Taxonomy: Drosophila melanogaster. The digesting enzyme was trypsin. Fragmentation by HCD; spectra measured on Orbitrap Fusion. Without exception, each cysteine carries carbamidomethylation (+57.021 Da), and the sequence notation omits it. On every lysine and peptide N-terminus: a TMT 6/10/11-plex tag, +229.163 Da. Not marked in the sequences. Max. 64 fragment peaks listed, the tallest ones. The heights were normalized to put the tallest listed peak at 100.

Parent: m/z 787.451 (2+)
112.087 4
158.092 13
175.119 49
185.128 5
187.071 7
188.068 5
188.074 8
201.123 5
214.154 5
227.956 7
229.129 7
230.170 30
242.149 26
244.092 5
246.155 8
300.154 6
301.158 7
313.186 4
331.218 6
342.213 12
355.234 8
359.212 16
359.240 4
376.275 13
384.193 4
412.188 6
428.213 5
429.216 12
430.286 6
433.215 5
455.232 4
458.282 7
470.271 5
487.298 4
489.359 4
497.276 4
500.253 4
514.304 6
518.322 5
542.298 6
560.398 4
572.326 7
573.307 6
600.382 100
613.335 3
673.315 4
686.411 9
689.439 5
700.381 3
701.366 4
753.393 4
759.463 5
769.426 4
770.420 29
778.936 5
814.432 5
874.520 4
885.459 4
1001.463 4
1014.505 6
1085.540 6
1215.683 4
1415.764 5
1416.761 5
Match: EVNQNAEALK, probability 0.99
Modifications: only the fixed ones
Theoretical neutral mass: 1572.8877 Da
Explained intensity: 23%
Cleavages seen: 9 of 9
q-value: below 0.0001
Observed mass: 1572.887 Da
Order not fixed by the main ion series: none
Peak assignments:
m/z 230.170: cleaved tag
m/z 331.218: a1+
m/z 359.212: b1+
m/z 376.275: y1+
m/z 430.286: a2+
m/z 458.282: b2+
m/z 489.359: y2+
m/z 560.398: y3+
m/z 572.326: b3+
m/z 689.439: y4+
m/z 700.381: b4+
m/z 778.936: p-NH3++
m/z 814.432: b5+
m/z 874.520: y6+
m/z 885.459: b6+
m/z 1014.505: b7+
m/z 1085.540: b8+
m/z 1215.683: y9+